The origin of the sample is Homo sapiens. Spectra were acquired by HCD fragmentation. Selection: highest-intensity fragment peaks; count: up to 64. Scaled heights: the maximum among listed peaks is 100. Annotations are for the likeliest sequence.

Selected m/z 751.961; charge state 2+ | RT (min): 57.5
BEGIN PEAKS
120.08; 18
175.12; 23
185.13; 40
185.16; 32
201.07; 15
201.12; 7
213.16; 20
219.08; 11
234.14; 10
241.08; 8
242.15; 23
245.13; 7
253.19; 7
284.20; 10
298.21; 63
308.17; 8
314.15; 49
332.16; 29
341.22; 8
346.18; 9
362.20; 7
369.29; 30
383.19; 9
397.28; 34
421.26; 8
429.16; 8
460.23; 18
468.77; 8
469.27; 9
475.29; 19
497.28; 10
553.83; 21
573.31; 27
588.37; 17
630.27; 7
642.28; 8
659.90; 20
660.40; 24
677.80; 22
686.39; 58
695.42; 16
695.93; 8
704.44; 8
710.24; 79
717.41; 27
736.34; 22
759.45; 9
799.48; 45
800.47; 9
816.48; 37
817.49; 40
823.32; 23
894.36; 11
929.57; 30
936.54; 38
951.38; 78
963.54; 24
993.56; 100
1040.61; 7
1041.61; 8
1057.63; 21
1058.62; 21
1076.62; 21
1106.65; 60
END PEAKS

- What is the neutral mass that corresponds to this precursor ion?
  Taking the proton mass 1.00728 off the m/z and then multiplying by 2 gives 1501.907 Da.

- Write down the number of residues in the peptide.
  14 residues long.

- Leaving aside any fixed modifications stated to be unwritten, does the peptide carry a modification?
  None.

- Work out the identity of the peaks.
  * 175.12 = y1
* 185.13 = b2
* 284.20 = int(ALV)
* 298.21 = b3
* 308.17 = int(LGH)
* 341.22 = int(LLN)
* 346.18 = y3
* 369.29 = a4
* 397.28 = b4
* 421.26 = int(LGHI)
* 460.23 = y4
* 468.77 = y8 2+
* 469.27 = y8 2+ 13C
* 497.28 = y9 2+
* 553.83 = y10 2+
* 573.31 = y5
* 659.90 = y12 2+
* 660.40 = y12 2+ 13C
* 686.39 = y6
* 695.42 = y13 2+
* 704.44 = b7
* 799.48 = y7
* 936.54 = y8
* 993.56 = y9
* 1106.65 = y10

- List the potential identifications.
  LALVLGHILLNGNR
Confidence in the match: high

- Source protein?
  Melanoma-associated antigen E2 (MAGEE2, Q8TD90), residues 180 to 193.